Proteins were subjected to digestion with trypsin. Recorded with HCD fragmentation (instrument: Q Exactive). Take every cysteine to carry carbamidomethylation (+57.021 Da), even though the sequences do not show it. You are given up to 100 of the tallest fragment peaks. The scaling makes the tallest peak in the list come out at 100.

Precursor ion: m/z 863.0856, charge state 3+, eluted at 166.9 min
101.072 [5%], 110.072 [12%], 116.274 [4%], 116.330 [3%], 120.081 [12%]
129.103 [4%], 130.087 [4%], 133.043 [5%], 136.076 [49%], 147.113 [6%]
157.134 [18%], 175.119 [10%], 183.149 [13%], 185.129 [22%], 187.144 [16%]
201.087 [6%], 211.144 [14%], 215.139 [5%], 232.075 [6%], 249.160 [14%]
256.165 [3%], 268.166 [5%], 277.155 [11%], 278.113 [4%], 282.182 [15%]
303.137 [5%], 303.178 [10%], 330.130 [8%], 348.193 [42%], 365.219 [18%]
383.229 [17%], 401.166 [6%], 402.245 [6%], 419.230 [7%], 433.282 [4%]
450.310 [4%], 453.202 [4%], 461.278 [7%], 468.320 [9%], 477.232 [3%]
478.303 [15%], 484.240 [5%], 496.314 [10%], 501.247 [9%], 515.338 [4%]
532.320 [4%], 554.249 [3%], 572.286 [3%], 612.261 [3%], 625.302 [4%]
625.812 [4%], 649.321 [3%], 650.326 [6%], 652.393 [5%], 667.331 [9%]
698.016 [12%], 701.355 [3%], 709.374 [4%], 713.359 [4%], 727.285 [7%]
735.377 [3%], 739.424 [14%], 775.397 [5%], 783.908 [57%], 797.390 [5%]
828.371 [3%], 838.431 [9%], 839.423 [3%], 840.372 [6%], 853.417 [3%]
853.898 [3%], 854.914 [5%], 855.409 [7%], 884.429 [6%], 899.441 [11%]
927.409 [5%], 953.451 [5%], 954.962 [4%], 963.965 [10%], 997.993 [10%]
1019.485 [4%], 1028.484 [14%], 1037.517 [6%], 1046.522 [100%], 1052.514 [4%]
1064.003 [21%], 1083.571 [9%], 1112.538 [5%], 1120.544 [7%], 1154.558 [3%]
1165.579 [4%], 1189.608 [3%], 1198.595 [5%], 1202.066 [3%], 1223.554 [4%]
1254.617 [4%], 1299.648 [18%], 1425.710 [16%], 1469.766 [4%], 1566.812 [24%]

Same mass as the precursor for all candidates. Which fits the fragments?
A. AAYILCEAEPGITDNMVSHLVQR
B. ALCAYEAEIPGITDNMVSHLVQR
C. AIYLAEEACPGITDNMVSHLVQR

Select C (AIYLAEEACPGITDNMVSHLVQR). Per candidate, the matched b and y ions number 17 for A, 16 for B and 24 for C.

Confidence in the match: 0.90
Annotated peaks: imm(Q) = 101.07, imm(H) = 110.07, imm(C(cam)) = 133.04, imm(Y) = 136.08, a2 = 157.13, y1 = 175.12, b2 = 185.13, int. IT-CO = 187.14, int. AE = 201.09, int. IT = 215.14, int. AC = 232.08, int. IY-CO = 249.16, int. PGI = 268.17, int. IY = 277.16, y2 = 303.18, int. AEE = 330.13, b3 = 348.19, int. AEEA = 401.17, y3 = 402.25, a4 = 433.28, b4 = 461.28, int. YLAE = 477.23, int. PGITD = 484.24, y4 = 515.34, b5 = 532.32, y11++ = 650.33, y5 = 652.39, y13++ = 735.38, y6 = 739.42, y14-NH3++ = 775.40, y14++ = 783.91, y15-H2O++ = 854.91, y15-NH3++ = 855.41, y16++ = 899.44, y17-H2O++ = 954.96, y17++ = 963.97, y18-H2O++ = 1019.49, y18++ = 1028.48, y19++ = 1064.00, y9 = 1083.57, y20++ = 1120.54, y10 = 1198.60, y21++ = 1202.07, y11 = 1299.65, y13 = 1469.77, y14 = 1566.81